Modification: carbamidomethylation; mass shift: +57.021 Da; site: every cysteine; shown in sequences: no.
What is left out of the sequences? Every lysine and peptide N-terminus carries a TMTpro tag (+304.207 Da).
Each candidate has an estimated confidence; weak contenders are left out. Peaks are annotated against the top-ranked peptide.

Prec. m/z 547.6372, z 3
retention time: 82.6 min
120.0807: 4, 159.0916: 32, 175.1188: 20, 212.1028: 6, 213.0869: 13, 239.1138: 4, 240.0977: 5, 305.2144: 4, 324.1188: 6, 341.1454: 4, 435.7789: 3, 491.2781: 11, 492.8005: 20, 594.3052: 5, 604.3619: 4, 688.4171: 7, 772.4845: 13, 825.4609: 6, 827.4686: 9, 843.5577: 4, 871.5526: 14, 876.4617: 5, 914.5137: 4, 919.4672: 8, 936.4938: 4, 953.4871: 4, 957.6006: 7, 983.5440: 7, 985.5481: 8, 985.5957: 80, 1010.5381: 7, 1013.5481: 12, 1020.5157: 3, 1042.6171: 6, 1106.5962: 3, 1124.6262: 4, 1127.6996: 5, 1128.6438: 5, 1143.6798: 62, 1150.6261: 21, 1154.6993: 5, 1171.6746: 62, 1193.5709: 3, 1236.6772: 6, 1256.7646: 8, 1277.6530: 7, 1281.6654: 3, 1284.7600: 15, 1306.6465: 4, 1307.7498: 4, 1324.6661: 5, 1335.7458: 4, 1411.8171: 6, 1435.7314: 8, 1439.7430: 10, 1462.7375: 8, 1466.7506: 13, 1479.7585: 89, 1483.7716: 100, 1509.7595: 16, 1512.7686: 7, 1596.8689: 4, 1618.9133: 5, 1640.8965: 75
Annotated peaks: y1 +R at 175.1188, y6 at 688.4171, y8 +PE[+21.9819] at 936.4938, y10 +IT at 1150.6261, b2 +GE at 491.2781, b3 +I at 604.3619, b6 +TPE[+21.9819] at 953.4871, b9 +LLG at 1236.6772, b10 +V at 1335.7458, y8-NH3 at 919.4672, y9-NH3 at 1020.5157, a10 at 1307.7498, p at 1640.8965, intact tag at 305.2144
Matches: {"GEITPELLGVMR + a sodium ion in place of a proton (+21.982 Da) (site open)": "40%", "anything else": "60%"}
Observed mass: 1639.890 Da

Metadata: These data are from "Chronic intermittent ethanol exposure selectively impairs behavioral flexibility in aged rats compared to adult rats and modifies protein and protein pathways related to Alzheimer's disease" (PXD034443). The sample was prepared from Rattus norvegicus. The sample: material: hippocampus; time: aged (70 weeks old at start); tmt mix: ethanol gavage and water gavage rats; fraction: 2. Digestion: trypsin. The instrument was Q Exactive HF.